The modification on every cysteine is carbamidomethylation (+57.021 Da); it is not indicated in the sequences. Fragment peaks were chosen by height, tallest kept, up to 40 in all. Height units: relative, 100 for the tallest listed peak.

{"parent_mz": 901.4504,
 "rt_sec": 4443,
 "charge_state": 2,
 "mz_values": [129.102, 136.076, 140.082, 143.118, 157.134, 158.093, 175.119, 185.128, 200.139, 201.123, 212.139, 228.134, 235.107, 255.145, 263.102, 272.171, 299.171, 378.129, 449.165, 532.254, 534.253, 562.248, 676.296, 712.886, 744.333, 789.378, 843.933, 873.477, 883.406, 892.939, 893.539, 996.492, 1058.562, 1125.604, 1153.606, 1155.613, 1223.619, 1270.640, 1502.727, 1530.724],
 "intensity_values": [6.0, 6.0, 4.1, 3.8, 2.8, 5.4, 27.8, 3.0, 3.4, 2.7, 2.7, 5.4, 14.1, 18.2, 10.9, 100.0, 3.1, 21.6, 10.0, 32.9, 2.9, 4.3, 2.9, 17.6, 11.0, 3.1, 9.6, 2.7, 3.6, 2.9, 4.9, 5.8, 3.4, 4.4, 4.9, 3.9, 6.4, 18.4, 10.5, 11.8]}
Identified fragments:
  175.119 y1
  272.171 y2
  532.254 y4
  744.333 y6
  712.886 y12²⁺
  843.933 y14²⁺
  263.102 b2
  378.129 b3
  449.165 b4
  562.248 b5
  676.296 b6
  789.378 b7
  1058.562 b9
  1155.613 b10
  1270.640 b11
  1530.724 b13
  158.093 y1-NH3
  255.145 y2-NH3
  883.406 y7-NH3
  996.492 y8-NH3
  1223.619 y10-NH3
  235.107 a2
  534.253 a5
  1502.727 a13
  892.939 precursor-NH3²⁺
  157.134 internal-AL-CO
  185.128 internal-AL
  200.139 internal-LN-CO
  228.134 internal-LN
  299.171 internal-ALN
Proposed peptides:
  DFDALNILRPDMEPR (99%)
Modified residues: none
Molecular formula: C78H124N22O25S
Calculated mass: 1800.8829 Da
Error: +1.9 ppm
Cleavages seen: 12 of 14
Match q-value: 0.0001
From protein: Cysteine--tRNA ligase (cysS, Q8XCT9)
Organism: Escherichia coli
Precursor neutral mass: 1800.886 Da
Order not fixed by the main ion series: L8-R9, M12-E13

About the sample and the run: The sample material stems from Escherichia coli. Cleaved with trypsin. Instrument used: Q Exactive. Fragmentation used: HCD.